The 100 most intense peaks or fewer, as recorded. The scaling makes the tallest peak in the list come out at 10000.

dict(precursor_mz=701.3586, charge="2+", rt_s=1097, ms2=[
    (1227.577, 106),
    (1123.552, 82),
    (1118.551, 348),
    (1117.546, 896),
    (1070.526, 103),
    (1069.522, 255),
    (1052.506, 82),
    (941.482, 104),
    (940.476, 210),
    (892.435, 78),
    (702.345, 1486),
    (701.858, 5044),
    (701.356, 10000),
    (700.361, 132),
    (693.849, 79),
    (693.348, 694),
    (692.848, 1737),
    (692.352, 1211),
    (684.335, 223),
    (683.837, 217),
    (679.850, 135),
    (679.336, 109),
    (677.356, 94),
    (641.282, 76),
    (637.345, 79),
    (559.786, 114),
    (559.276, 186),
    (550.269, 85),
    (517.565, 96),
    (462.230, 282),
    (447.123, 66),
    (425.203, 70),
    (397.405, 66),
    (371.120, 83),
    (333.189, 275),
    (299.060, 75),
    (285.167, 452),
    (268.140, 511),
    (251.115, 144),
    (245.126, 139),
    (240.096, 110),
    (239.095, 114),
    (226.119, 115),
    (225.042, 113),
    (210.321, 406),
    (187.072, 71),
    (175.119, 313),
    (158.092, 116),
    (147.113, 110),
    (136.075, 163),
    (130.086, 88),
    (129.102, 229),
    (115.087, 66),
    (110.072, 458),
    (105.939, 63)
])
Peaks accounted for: 175.119 y1 | 333.189 y3 | 462.230 y4 | 892.435 y8 | 1117.546 y10 | 559.276 y10²⁺ | 285.167 b2 | 940.476 b8 | 1069.522 b9 | 158.092 y1-NH3 | 245.126 y2-NH3 | 550.269 y10-H2O²⁺ | 268.140 b2-NH3 | 1052.506 b9-NH3 | 692.352 p-H2O²⁺ | 692.848 p-NH3²⁺ | 701.356 p²⁺ | 226.119 internal-PQ | 693.348 p-NH3²⁺ isotope | 693.849 p-NH3²⁺ 2nd isotope | 701.858 p²⁺ isotope | 941.482 b8 isotope | 1070.526 b9 isotope | 1118.551 y10 isotope
Putative peptide: QRPQTLSEEASR
Certainty: fairly high, 90%
PTMs: none
Intensity explained: 81%
Bond coverage: 5 of 11
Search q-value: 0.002
Measured neutral mass: 1400.703 Da
Order not fixed by the main ion series: Q1-R2, P3-Q4, T5-E8, A10-S11

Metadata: Digest: trypsin. The instrument was Q Exactive HF.